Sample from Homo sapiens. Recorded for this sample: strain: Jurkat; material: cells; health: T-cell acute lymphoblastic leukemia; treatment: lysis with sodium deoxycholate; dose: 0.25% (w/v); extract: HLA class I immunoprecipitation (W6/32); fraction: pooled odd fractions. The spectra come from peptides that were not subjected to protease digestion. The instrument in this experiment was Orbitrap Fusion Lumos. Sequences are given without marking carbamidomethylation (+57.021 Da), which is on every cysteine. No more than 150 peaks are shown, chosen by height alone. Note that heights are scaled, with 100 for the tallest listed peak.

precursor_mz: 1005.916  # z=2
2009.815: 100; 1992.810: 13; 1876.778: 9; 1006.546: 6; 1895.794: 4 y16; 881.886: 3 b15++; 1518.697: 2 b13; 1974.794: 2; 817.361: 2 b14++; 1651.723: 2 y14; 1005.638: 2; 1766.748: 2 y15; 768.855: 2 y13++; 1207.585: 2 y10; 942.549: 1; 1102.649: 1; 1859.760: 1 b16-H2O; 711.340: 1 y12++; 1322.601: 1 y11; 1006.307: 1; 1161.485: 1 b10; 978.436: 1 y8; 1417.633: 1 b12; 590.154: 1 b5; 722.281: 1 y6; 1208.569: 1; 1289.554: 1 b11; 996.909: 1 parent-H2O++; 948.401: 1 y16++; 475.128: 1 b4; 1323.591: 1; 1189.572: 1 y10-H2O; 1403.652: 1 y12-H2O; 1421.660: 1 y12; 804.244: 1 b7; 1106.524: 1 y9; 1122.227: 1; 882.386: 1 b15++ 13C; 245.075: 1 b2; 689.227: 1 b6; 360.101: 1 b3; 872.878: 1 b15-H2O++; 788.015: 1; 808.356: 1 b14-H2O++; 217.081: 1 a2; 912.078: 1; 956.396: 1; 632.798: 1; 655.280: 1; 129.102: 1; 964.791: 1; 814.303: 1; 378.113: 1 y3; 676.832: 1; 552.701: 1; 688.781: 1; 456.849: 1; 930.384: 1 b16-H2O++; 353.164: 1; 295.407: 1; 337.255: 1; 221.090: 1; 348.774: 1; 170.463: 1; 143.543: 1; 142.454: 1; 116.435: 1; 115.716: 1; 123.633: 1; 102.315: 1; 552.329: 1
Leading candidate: DEDDDVDTKKQKTDEDD
Reliability: near certain, 99%
Other candidates: none in contention
PTMs: none
Chemical formula: C78H123N21O41
Calculated monoisotopic mass: 2009.8185 Da
Intensity explained: 20%
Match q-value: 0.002
Precursor neutral mass: 2009.817 Da
Order taken from the database: none